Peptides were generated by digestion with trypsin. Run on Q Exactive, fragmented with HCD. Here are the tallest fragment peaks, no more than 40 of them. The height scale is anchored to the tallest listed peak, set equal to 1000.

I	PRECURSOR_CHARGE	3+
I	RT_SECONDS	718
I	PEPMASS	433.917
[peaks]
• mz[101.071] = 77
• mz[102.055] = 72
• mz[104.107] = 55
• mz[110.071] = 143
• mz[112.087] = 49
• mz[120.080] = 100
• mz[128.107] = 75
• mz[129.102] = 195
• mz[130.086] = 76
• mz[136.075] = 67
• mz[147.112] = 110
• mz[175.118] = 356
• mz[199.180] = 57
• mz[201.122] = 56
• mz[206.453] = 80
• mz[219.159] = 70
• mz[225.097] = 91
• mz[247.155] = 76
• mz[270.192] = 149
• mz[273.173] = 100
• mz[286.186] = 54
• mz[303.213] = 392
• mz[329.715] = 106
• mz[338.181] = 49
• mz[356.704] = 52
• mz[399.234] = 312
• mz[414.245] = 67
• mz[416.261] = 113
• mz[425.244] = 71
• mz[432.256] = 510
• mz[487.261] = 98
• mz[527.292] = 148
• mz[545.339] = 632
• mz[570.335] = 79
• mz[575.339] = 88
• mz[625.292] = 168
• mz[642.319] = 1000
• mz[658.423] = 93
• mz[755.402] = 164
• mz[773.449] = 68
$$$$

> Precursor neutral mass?
1298.729 Da, which is the difference m/z − 1.00728 multiplied by 3.

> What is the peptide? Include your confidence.
RIEQDLLEKR
Conf.: 0.99

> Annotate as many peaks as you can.
101.071 = imm. Q, 102.055 = imm. E, 112.087 = imm. R-NH3, 175.118 = y1, 270.192 = b2, 273.173 = y4^2, 286.186 = y2-NH3, 303.213 = y2, 329.715 = y5^2, 399.234 = b3, 414.245 = y3-H2O, 432.256 = y3, 527.292 = b4, 545.339 = y4, 625.292 = b5-NH3, 642.319 = b5, 658.423 = y5, 755.402 = b6, 773.449 = y6